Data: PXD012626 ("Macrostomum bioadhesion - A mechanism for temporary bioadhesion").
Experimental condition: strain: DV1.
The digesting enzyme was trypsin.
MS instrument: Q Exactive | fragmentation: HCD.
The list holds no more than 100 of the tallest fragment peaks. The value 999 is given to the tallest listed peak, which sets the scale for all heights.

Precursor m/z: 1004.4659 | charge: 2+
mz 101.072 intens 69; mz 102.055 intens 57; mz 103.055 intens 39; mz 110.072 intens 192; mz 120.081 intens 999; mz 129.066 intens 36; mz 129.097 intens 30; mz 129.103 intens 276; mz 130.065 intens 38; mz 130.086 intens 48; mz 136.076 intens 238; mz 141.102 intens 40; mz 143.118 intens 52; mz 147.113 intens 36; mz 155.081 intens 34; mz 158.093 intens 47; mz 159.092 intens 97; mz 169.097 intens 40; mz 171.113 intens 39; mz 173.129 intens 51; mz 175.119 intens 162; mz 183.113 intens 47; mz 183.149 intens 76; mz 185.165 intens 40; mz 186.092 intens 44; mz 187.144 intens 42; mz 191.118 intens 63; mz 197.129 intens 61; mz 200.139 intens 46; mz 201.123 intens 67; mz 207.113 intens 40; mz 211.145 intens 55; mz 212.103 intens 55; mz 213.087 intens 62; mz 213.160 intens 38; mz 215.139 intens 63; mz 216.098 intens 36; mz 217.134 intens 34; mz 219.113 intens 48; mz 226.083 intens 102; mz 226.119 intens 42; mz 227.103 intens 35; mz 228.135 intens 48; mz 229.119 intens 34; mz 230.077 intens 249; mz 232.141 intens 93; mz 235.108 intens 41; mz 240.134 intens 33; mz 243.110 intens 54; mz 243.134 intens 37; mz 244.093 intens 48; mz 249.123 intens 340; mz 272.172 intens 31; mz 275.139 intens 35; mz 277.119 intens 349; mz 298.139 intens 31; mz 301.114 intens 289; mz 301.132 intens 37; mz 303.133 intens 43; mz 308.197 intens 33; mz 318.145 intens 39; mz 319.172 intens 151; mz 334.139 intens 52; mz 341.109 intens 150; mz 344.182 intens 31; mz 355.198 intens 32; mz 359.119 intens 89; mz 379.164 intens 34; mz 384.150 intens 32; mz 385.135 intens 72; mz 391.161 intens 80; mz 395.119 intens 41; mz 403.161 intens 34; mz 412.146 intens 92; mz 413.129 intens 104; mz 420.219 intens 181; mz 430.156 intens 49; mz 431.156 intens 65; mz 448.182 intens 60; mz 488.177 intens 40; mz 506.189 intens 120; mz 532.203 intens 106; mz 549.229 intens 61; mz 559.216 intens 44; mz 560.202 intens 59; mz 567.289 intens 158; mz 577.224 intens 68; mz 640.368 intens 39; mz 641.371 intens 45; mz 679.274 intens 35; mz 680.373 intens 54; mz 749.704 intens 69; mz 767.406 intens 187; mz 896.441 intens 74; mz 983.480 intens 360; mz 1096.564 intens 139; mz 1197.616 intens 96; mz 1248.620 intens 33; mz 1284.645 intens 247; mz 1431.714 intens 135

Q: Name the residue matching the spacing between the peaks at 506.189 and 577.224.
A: Observed difference: 71.035. Matching residue: alanine (A). Residue mass: 71.037.

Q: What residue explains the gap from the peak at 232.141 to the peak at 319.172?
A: The two peaks differ by 87.031; this matches serine (S), residue mass 87.032.

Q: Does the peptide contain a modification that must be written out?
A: Nope.

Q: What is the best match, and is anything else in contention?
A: FENDAFSTISESLFTSGR, probability 99%

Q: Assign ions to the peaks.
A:
- imm(E), 102.055
- imm(F), 120.081
- y1-NH3, 158.093
- int. IS-CO, 173.129
- y1, 175.119
- int. IS-H2O, 183.113
- int. TI-CO, 187.144
- int. AF-CO, 191.118
- int. TI-H2O, 197.129
- int. IS, 201.123
- int. FS-CO, 207.113
- int. TI, 215.139
- int. EN-CO, 216.098
- int. AF, 219.113
- int. EN-H2O, 226.083
- int. ND, 230.077
- y2, 232.141
- int. FS, 235.108
- int. EN, 244.093
- a2, 249.123
- b2, 277.119
- int. NDA, 301.114
- y3, 319.172
- int. DAF, 334.139
- int. END-H2O, 341.109
- int. END, 359.119
- b3, 391.161
- y4, 420.219
- int. ENDA, 430.156
- int. NDAF, 448.182
- b4-H2O, 488.177
- b4, 506.189
- a5, 549.229
- b5-H2O, 559.216
- b5-NH3, 560.202
- y5, 567.289
- b5, 577.224
- y6, 680.373
- y7, 767.406
- y8, 896.441
- y9, 983.480
- y10, 1096.564
- y11, 1197.616
- y12, 1284.645
- y13, 1431.714

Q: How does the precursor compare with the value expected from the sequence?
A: Error in ppm: -2.4 (calculated m/z 1004.4684).

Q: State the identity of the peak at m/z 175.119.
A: That's y1 at m/z 175.119, in other words the last residue (R), charge 1+.